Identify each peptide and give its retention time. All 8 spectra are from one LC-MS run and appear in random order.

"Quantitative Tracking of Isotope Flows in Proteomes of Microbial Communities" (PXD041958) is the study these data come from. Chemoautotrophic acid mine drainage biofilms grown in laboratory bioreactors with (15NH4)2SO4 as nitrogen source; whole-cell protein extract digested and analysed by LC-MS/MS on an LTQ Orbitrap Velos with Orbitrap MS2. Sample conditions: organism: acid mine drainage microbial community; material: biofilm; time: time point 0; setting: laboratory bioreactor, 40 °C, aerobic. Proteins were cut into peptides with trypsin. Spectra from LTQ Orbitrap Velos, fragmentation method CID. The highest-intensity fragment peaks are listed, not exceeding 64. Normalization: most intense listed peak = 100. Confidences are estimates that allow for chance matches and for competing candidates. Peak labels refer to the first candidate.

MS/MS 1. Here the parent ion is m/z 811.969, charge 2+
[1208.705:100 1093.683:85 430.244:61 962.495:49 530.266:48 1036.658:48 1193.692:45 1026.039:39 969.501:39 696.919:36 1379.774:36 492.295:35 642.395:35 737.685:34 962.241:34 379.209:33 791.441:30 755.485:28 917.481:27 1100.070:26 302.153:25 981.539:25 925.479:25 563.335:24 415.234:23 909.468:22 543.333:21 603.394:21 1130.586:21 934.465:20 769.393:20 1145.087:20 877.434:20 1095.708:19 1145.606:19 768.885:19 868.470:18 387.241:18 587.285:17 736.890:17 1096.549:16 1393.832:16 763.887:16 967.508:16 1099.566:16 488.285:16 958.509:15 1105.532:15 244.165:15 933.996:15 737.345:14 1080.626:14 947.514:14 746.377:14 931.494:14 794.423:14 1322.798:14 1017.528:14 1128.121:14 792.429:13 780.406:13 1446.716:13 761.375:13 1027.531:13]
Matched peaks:
244.165: y2 +PK
430.244: y3 +W
543.333: y4 +L
642.395: y5 +V
755.485: y6 +I
1036.658: y9 +PLA
1093.683: y10 +G
1208.705: y11 +D
696.919: y13^2 +AI
302.153: b3 +MVA
415.234: b4 +I
530.266: b5 +D
587.285: b6 +G
868.470: b9 +PLA
981.539: b10 +I
1080.626: b11 +V
1193.692: b12 +L
1379.774: b13 +W
387.241: a4
Interpretation: MVAIDGPLAIVLWPK - high, 99%
Recorded at 109.7 min

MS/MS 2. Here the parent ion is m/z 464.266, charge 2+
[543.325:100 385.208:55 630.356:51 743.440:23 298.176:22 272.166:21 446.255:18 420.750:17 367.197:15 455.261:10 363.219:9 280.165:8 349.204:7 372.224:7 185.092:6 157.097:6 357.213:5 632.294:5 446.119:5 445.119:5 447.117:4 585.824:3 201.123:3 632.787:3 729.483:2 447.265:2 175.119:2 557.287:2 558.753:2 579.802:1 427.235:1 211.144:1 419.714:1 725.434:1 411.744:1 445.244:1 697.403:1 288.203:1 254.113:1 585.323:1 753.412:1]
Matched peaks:
175.119: y1 +R
288.203: y2 +L
543.325: y5 +PGT
272.166: y5^2
630.356: y6 +S
743.440: y7 +L
372.224: y7^2
420.750: y8^2 +P
185.092: b2 +SP
298.176: b3 +L
385.208: b4 +S
753.412: b8
725.434: y7-H2O
363.219: y7-H2O^2
411.744: y8-H2O^2
280.165: b3-H2O
367.197: b4-H2O
157.097: a2
357.213: a4
455.261: p-H2O^2
201.123: int(LS)
211.144: int(PL)
Interpretation: SPLSPGTLR - high, 99%
Recorded at 48.2 min

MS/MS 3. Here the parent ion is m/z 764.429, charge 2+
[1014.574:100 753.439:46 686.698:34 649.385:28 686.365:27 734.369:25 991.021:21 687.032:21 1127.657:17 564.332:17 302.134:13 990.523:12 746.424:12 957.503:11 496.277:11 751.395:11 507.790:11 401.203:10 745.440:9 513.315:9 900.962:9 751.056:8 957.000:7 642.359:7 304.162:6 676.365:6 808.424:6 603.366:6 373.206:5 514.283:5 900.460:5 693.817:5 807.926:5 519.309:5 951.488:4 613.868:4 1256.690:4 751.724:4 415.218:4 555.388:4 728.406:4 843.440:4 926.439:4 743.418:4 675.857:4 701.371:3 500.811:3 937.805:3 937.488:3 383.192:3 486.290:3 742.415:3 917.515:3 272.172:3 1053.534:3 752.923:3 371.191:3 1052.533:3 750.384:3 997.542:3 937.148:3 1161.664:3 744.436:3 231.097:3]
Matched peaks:
272.172: y2 +PR
513.315: y4 +QI
642.359: y5 +E
917.515: y7 +FK
1014.574: y8 +P
507.790: y8^2
1127.657: y9 +L
564.332: y9^2
613.868: y10^2 +V
649.385: y11^2 +A
231.097: b2 +TE
302.134: b3 +A
401.203: b4 +V
514.283: b5 +L
1256.690: b11
383.192: b4-H2O
496.277: b5-H2O
997.542: b9-H2O
373.206: a4
486.290: a5
371.191: int(EQI)
Interpretation: TEAVLPFKEQIPR - high, 99%
Recorded at 66.7 min

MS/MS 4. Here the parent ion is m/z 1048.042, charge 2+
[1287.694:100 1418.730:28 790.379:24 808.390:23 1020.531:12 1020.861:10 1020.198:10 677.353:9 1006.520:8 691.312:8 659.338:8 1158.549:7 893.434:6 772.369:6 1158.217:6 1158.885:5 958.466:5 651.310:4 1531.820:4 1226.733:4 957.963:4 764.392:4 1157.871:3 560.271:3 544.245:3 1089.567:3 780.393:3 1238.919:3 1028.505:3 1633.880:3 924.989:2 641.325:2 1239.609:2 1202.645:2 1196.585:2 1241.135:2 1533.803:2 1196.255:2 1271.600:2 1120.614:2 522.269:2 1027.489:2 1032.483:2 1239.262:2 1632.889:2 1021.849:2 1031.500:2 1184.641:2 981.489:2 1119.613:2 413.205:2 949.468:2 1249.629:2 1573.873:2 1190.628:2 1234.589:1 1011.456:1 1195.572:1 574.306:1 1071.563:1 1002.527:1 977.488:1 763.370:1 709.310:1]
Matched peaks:
522.269: y4
651.310: y5 +E
764.392: y6 +L
893.434: y7 +E
1006.520: y8 +L
1119.613: y9 +L
1190.628: y10 +A
1287.694: y11 +P
1418.730: y12 +M
1531.820: y13 +L
1632.889: y14 +T
677.353: b6
808.390: b7 +M
1089.567: b10 +PAL
1202.645: b11 +L
659.338: b6-H2O
790.379: b7-H2O
958.466: b9-H2O
1071.563: b10-H2O
1184.641: b11-H2O
780.393: a7
1120.614: y9 isotope
1633.880: y14 isotope
Interpretation: FVSETLMPALLELEEAFR - high, 99%
Recorded at 4.7 min

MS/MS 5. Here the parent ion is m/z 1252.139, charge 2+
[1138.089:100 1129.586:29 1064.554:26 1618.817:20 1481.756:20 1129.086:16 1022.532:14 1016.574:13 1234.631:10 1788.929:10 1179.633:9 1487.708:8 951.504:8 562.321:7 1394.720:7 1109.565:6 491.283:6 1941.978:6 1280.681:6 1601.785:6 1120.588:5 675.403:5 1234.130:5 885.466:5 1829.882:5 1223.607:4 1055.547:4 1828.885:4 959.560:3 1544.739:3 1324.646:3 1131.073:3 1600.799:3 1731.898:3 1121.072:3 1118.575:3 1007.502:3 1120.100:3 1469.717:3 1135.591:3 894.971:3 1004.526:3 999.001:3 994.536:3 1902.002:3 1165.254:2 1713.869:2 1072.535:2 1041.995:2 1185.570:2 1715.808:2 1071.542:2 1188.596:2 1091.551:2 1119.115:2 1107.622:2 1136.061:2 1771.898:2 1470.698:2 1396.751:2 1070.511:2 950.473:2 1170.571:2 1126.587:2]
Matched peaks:
491.283: y5
562.321: y6 +A
675.403: y7 +L
959.560: y10 +GNL
1016.574: y11 +G
1179.633: y12 +Y
1280.681: y13 +T
1394.720: y14 +N
1481.756: y15 +S
1618.817: y16 +H
1731.898: y17 +L
1788.929: y18 +G
894.971: y18^2
1902.002: y19 +L
951.504: y19^2
1064.554: y21^2 +PE
1138.089: y22^2 +F
885.466: b8
1022.532: b9 +H
1109.565: b10 +S
1223.607: b11 +N
1324.646: b12 +T
1487.708: b13 +Y
1544.739: b14 +G
1601.785: b15 +G
1715.808: b16 +N
1828.885: b17 +L
1941.978: b18 +L
1135.591: b22^2
1600.799: y16-H2O
1713.869: y17-H2O
1771.898: y18-NH3
1007.502: y20-NH3^2
1055.547: y21-H2O^2
1129.086: y22-H2O^2
1129.586: y22-NH3^2
1004.526: b9-H2O
1091.551: b10-H2O
1469.717: b13-H2O
1470.698: b13-NH3
1041.995: b20-NH3^2
1126.587: b22-H2O^2
1170.571: b23-NH3^2
994.536: a9
1829.882: b17 isotope
Interpretation: LDFPELGLHSNTYGGNLLASVASK - high, 99%
Recorded at 93.3 min

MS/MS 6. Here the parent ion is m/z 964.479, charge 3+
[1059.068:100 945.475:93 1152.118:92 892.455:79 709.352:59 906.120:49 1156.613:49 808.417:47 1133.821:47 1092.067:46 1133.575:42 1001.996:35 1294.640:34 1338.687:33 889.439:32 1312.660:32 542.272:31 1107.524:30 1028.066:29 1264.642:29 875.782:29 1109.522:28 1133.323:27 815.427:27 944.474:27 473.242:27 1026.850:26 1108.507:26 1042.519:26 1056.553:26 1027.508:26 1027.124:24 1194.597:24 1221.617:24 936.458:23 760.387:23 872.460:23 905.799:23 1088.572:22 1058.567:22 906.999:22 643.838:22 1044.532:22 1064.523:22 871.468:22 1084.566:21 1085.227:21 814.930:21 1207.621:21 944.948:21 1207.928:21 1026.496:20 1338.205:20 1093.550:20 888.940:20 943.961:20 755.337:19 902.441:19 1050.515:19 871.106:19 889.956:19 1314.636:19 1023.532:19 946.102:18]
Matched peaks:
709.352: y5
808.417: y6 +V
945.475: y7 +H
473.242: y7^2
1058.567: y8 +I
643.838: y10^2 +DI
814.930: y13^2 +KVD
871.468: y14^2 +L
906.999: y15^2 +A
1156.613: y19^2
1264.642: y21^2 +SE
1338.205: y22^2 +F
892.455: y22^3
1042.519: b18^2
1092.067: b19^2 +V
1294.640: b22^2 +YLE
1221.617: b21-NH3^2
815.427: y13^2 isotope
Interpretation: SEFSEEEIQALKVDDIIHVYLEER - high, 99%
Recorded at 102.4 min

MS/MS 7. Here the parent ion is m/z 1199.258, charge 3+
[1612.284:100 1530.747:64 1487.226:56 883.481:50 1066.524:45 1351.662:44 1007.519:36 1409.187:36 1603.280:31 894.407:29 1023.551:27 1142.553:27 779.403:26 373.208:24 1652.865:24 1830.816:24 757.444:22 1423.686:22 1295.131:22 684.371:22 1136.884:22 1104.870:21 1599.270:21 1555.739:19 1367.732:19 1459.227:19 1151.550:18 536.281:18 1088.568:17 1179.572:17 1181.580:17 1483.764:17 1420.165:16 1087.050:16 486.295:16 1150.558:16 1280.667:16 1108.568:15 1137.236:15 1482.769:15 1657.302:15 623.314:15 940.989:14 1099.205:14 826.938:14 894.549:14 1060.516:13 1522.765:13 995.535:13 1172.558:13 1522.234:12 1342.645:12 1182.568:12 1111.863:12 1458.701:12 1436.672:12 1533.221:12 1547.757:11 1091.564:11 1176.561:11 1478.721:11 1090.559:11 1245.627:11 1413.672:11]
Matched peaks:
373.208: y3 +PEK
486.295: y4 +L
757.444: y7 +GTL
1023.551: y9 +EH
1367.732: y12 +CLK
684.371: y12^2
1482.769: y13 +D
1652.865: y15 +GL
826.938: y15^2
883.481: y16^2 +I
940.989: y17^2 +D
1087.050: y19^2 +YE
1295.131: y22^2 +TWE
1409.187: y24^2 +DI
1487.226: y26^2 +GV
1530.747: y27^2 +S
1599.270: y28^2 +H
536.281: b5
623.314: b6 +S
779.403: b8 +GV
1007.519: b10 +DI
1108.568: b11 +T
1423.686: b13 +WE
1830.816: b16 +YED
1420.165: b25^2
1555.739: b28^2 +GTL
1612.284: b29^2 +L
1142.553: y20-H2O^2
1478.721: y26-NH3^2
1522.234: y27-NH3^2
1090.559: b11-H2O
1342.645: b24-H2O^2
1603.280: b29-H2O^2
1091.564: b11-H2O isotope
1483.764: y13 isotope
Interpretation: AVIDHSGVDITWEYEDIGLDCLKEHGTLLPEK - high, 99%
Recorded at 97.3 min

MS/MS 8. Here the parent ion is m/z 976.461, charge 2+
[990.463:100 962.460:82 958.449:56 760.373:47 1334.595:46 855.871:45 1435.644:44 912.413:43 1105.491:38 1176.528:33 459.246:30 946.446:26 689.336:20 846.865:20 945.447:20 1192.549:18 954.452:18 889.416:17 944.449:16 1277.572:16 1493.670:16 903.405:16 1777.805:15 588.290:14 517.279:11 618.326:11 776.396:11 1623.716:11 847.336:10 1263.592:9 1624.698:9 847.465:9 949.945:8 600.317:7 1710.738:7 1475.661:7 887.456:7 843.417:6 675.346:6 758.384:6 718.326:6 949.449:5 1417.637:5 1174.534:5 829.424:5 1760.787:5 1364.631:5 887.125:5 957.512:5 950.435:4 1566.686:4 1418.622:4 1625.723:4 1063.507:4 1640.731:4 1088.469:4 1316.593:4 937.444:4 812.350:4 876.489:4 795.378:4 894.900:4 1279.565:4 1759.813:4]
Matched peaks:
459.246: y3 +FHR
588.290: y4 +E
689.336: y5 +T
760.373: y6 +A
889.416: y7 +E
990.463: y8 +T
1105.491: y9 +D
1176.528: y10 +A
1277.572: y11 +T
1334.595: y12 +G
1435.644: y13 +T
718.326: y13^2
1566.686: y14 +M
1623.716: y15 +G
812.350: y15^2
1710.738: y16 +S
855.871: y16^2
912.413: y17^2 +L
517.279: b5
618.326: b6 +T
675.346: b7 +G
776.396: b8 +T
962.460: b10 +AD
1063.507: b11 +T
1192.549: b12 +E
1263.592: b13 +A
1364.631: b14 +T
1493.670: b15 +E
1640.731: b16 +F
1777.805: b17 +H
1088.469: y9-NH3
1316.593: y12-H2O
1417.637: y13-H2O
1418.622: y13-NH3
846.865: y16-H2O^2
903.405: y17-H2O^2
600.317: b6-H2O
758.384: b8-H2O
829.424: b9-H2O
944.449: b10-H2O
1174.534: b12-H2O
1475.661: b15-H2O
1760.787: b17-NH3
Interpretation: KLSGMTGTADTEATEFHR - high, 99%
Recorded at 51.4 min